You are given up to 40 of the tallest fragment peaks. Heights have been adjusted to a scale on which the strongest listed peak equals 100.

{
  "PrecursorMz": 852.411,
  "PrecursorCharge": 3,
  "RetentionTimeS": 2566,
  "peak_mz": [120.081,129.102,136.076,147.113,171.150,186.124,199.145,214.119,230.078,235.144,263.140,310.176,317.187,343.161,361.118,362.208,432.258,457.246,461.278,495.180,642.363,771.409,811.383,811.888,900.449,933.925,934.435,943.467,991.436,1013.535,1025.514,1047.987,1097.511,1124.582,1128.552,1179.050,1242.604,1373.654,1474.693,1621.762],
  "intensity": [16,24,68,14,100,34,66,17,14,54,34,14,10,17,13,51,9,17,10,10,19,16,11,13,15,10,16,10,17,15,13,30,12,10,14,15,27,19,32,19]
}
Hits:
* VVYVLDNMFTMNDLEEGKFYK | 99%
PTMs: none | Molecular formula: C117H175N25O35S2 | Calculated mass: 2554.2124 Da | Intensity explained: 90% | Cleavages seen: 17 of 20 | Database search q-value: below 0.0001 | Protein: Phosphoesterase, RecJ-like:RNA binding S1:OB-fold nucleic acid binding domain Related protein (MMP1314, Q6LXN5) | Residues: 119-139
Annotated peaks:
* 120.081 = immonium F
* 129.102 = y1-H2O
* 136.076 = immonium Y
* 147.113 = y1
* 171.150 = a2
* 186.124 = internal GK
* 199.145 = b2
* 230.078 = internal DN
* 235.144 = internal VY-CO
* 263.140 = internal VY
* 310.176 = y2
* 343.161 = internal LDN
* 361.118 = internal DNM
* 362.208 = b3
* 457.246 = y3
* 461.278 = b4
* 642.363 = y5
* 771.409 = y6
* 811.383 = y13++
* 811.888 = y13++ isotope
* 900.449 = y7
* 933.925 = y15++
* 991.436 = y16++
* 1013.535 = y8
* 1047.987 = y17++
* 1097.511 = y18++
* 1128.552 = y9
* 1179.050 = y19++
* 1242.604 = y10
* 1373.654 = y11
* 1474.693 = y12
* 1621.762 = y13

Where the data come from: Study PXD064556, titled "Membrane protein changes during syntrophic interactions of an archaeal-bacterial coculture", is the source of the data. Organisms in this study: Nitratidesulfovibrio vulgaris str. Hildenborough and Methanococcus maripaludis S2. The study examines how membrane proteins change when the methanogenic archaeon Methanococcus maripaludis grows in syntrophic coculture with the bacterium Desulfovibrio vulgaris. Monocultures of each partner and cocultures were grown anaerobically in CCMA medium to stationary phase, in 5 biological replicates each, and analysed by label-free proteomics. Conditions of this sample: treatment: monoculture; material: whole cells; medium: CCMA medium, anaerobic, 37 °C; time: stationary phase. The sample was digested using trypsin. The instrument was Orbitrap Exploris 480, and the fragmentation method was HCD.